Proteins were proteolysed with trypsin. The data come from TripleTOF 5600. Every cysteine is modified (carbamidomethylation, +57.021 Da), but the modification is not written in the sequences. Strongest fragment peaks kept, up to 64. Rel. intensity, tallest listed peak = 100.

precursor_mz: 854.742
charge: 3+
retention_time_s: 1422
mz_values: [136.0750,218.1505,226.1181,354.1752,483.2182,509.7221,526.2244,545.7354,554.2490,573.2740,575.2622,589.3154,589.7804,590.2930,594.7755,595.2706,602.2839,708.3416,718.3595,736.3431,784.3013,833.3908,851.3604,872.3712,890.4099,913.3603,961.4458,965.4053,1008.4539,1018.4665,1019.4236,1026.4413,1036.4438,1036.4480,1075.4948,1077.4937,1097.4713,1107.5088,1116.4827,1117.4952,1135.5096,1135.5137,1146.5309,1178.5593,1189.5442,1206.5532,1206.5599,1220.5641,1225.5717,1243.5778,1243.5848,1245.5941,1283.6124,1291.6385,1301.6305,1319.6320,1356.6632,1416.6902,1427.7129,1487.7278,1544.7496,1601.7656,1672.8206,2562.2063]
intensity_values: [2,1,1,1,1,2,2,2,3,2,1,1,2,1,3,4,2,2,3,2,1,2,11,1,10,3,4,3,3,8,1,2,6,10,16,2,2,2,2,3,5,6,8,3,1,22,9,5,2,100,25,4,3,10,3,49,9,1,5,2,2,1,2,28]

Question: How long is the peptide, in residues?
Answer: 27 residues in total.

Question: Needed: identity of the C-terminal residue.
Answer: K, lysine.

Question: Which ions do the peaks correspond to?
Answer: {"218.1505": "y2", "589.3154": "y5", "718.3595": "y6", "833.3908": "y7", "890.4099": "y8", "961.4458": "y9", "1018.4665": "y10", "1075.4948": "y11", "1146.5309": "y12", "1243.5778": "y13", "1356.6632": "y14", "1427.7129": "y15", "573.2740": "b7", "736.3431": "b8", "851.3604": "b9", "965.4053": "b10", "1036.4438": "b11", "1135.5137": "b12", "1206.5532": "b13", "1319.6320": "b14", "1416.6902": "b15", "1487.7278": "b16", "1544.7496": "b17", "1601.7656": "b18", "1672.8206": "b19", "1116.4827": "b24^2", "1225.5717": "y13-H2O", "1019.4236": "b11-NH3", "509.7221": "b11-H2O^2", "1117.4952": "b12-H2O", "594.7755": "b13-H2O^2", "595.2706": "b13-NH3^2", "1301.6305": "b14-H2O", "708.3416": "a8", "1008.4539": "a11", "1178.5593": "a13", "1291.6385": "a14", "2562.2063": "parent", "226.1181": "PAG internal", "354.1752": "PAGGA internal", "136.0750": "imm Y"}

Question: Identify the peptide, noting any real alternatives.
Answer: GRGGSTGYDNAVALPAGGAGDEEELAK (99%)

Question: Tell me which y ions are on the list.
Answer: y2, y5, y6, y7, y8, y9, y10, y11, y12, y13, y14 and y15.